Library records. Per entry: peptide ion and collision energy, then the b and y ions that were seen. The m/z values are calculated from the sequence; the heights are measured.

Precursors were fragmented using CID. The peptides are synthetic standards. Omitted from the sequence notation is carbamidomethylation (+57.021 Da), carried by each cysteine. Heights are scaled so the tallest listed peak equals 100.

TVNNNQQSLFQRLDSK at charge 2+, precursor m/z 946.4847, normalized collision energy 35
315.166	1	b(3)
349.172	5	y(3)
429.209	2	b(4)
462.256	4	y(4)
543.252	7	b(5)
547.304	2	y(9)(2+)
611.333	4	y(10)(2+)
618.357	20	y(5)
671.311	7	b(6)
675.362	5	y(11)(2+)
715.860	4	b(12)(2+)
732.384	9	y(12)(2+)
746.416	26	y(6)
772.402	7	b(13)(2+)
789.405	20	y(13)(2+)
799.369	9	b(7)
829.916	24	b(14)(2+)
846.427	91	y(14)(2+)
873.432	100	b(15)(2+)
886.401	8	b(8)
893.484	96	y(7)
999.485	1	b(9)
1006.568	13	y(8)
1093.600	28	y(9)
1146.554	3	b(10)
1221.659	16	y(10)
1274.612	2	b(11)
1349.717	7	y(11)
1430.714	7	b(12)
1463.760	7	y(12)
1543.798	10	b(13)
1577.803	1	y(13)
1658.824	58	b(14)
1691.846	2	y(14)
1745.857	1	b(15)

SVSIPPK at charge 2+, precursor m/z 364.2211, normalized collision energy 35
147.113	3	y(1)
187.108	35	b(2)
244.166	1	y(2)
271.171	1	y(5)(2+)
274.140	3	b(3)
320.705	2	y(6)(2+)
341.218	17	y(3)
387.224	4	b(4)
454.302	3	y(4)
484.277	1	b(5)
541.334	100	y(5)
581.329	3	b(6)
640.403	1	y(6)

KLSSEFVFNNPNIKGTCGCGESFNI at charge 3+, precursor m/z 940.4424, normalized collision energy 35
329.218	1	b(3)
393.213	3	y(3)
396.219	1	b(7)(2+)
416.250	1	b(4)
469.753	1	b(8)(2+)
480.245	5	y(4)
526.774	1	b(9)(2+)
545.293	3	b(5)
583.796	5	b(10)(2+)
609.288	1	y(5)
632.322	1	b(11)(2+)
665.282	2	y(12)(2+)
666.309	6	y(6)
689.344	3	b(12)(2+)
692.361	7	b(6)
721.824	3	y(13)(2+)
745.886	29	b(13)(2+)
778.845	1	y(14)(2+)
791.430	29	b(7)
809.933	13	b(14)(2+)
826.340	5	y(7)
827.372	49	y(15)(2+)
838.444	8	b(15)(2+)
883.361	13	y(8)
884.393	23	y(16)(2+)
888.968	30	b(16)(2+)
968.983	28	b(17)(2+)
997.494	10	b(18)(2+)
1014.949	25	y(18)(2+)
1043.392	9	y(9)
1052.541	14	b(9)
1064.483	5	y(19)(2+)
1077.509	32	b(19)(2+)
1106.020	9	b(20)(2+)
1138.017	2	y(20)(2+)
1144.440	2	y(10)
1166.584	28	b(10)
1170.541	84	b(21)(2+)
1201.461	17	y(11)
1202.538	10	y(21)(2+)
1214.057	40	b(22)(2+)
1246.054	1	y(22)(2+)
1263.637	2	b(11)
1287.591	100	b(23)(2+)
1329.556	14	y(12)
1346.113	18	y(24)(2+)
1377.680	2	b(12)
1442.640	2	y(13)
1490.764	6	b(13)
1556.683	1	y(14)
1618.859	1	b(14)
1653.736	2	y(15)
1675.880	1	b(15)
1767.779	1	y(16)
1776.928	1	b(16)
1881.822	1	y(17)
1936.959	1	b(17)

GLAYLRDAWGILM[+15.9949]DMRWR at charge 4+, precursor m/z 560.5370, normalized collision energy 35
171.113	1	b(2)
173.105	1	y(3)(3+)
175.119	1	y(1)
181.103	1	y(2)(2+)
242.150	2	b(3)
255.127	1	y(5)(3+)
259.153	1	y(3)(2+)
304.139	1	y(6)(3+)
337.703	1	b(6)(2+)
361.198	1	y(2)
379.528	1	y(8)(3+)
382.187	1	y(5)(2+)
395.216	1	b(7)(2+)
398.535	1	y(9)(3+)
405.213	1	b(4)
430.735	3	b(8)(2+)
460.562	2	y(10)(3+)
484.241	2	y(11)(3+)
512.247	4	y(7)(2+)
517.299	2	y(3)
518.297	5	b(5)
523.775	8	b(9)(2+)
552.285	6	b(10)(2+)
568.789	2	y(8)(2+)
574.617	2	y(13)(3+)
597.300	15	y(9)(2+)
608.827	2	b(11)(2+)
612.312	10	y(14)(3+)
626.983	1	b(16)(3+)
648.340	1	y(4)
665.369	1	b(12)(2+)
666.666	16	y(15)(3+)
674.398	1	b(6)
689.010	1	b(17)(3+)
690.339	100	y(10)(2+)
690.345	100	y(16)(3+)
725.858	5	y(11)(2+)
728.040	4	y(17)(3+)
738.887	1	b(13)(2+)
763.367	1	y(5)
783.371	3	y(12)(2+)
789.425	1	b(7)
796.401	1	b(14)(2+)
860.462	2	b(8)
861.422	1	y(13)(2+)
910.402	1	y(6)
1023.486	1	y(7)
1033.011	1	b(17)(2+)
1046.542	1	b(9)
1103.563	1	b(10)
1216.647	1	b(11)

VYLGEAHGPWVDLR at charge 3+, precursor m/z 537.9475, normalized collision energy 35
175.119	1	y(1)
202.119	1	y(3)(2+)
251.653	1	y(4)(2+)
263.139	66	b(2)
288.203	33	y(2)
344.692	1	y(5)(2+)
376.223	18	b(3)
385.695	1	b(7)(2+)
393.219	2	y(6)(2+)
403.230	2	y(3)
414.206	1	b(8)(2+)
421.730	3	y(7)(2+)
433.245	2	b(4)
462.732	2	b(9)(2+)
490.259	4	y(8)(2+)
502.298	2	y(4)
555.772	2	b(10)(2+)
562.287	3	b(5)
590.299	5	y(10)(2+)
618.810	100	y(11)(2+)
633.324	1	b(6)
662.820	22	b(12)(2+)
688.378	2	y(5)
719.362	1	b(13)(2+)
756.883	33	y(13)(2+)
770.383	2	b(7)
785.430	1	y(6)
827.405	1	b(8)
842.452	4	y(7)
924.457	1	b(9)
979.511	1	y(8)
1050.548	1	y(9)
1110.537	1	b(10)
1209.605	1	b(11)
1236.612	1	y(11)

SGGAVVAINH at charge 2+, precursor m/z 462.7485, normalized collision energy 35
145.061	1	b(2)
156.077	1	y(1)
202.082	7	b(3)
270.120	6	y(2)
273.119	23	b(4)
277.158	1	y(5)(2+)
326.692	2	y(6)(2+)
362.211	1	y(7)(2+)
372.188	65	b(5)
383.204	17	y(3)
390.722	3	y(8)(2+)
419.233	2	y(9)(2+)
454.241	51	y(4)
471.256	14	b(6)
542.293	13	b(7)
553.309	100	y(5)
652.378	38	y(6)
655.377	7	b(8)
723.415	2	y(7)
769.420	1	b(9)
780.436	4	y(8)
837.458	1	y(9)

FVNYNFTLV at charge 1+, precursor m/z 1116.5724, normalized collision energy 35
479.286	1	y(4)
524.250	1	b(4)
593.329	6	y(5)
638.293	12	b(5)
756.393	4	y(6)
785.362	27	b(6)
870.436	6	y(7)
886.409	20	b(7)
969.504	1	y(8)
999.493	100	b(8)

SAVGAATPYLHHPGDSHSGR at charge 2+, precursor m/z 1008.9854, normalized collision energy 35
315.166	1	b(4)
319.172	2	y(3)
386.203	1	b(5)
456.231	2	y(4)
457.241	3	b(6)
543.263	57	y(5)
558.288	4	b(7)
603.307	1	b(12)(2+)
655.341	1	b(8)
658.290	4	y(6)
680.344	1	b(14)(2+)
715.312	6	y(7)
730.345	21	y(13)(2+)
780.869	8	y(14)(2+)
781.373	2	b(16)(2+)
812.365	100	y(8)
816.387	7	y(15)(2+)
818.404	2	b(9)
849.903	1	b(17)(2+)
851.906	4	y(16)(2+)
880.417	6	y(17)(2+)
893.419	1	b(18)(2+)
921.930	3	b(19)(2+)
931.488	12	b(10)
949.423	43	y(9)
965.469	8	y(19)(2+)
1068.547	24	b(11)
1086.482	27	y(10)
1199.566	8	y(11)
1205.606	50	b(12)
1302.659	1	b(13)
1359.680	1	b(14)
1362.630	4	y(12)
1459.682	34	y(13)
1474.707	29	b(15)
1560.730	6	y(14)
1561.739	3	b(16)
1631.767	2	y(15)
1698.798	1	b(17)
1759.826	1	y(17)
1842.852	1	b(19)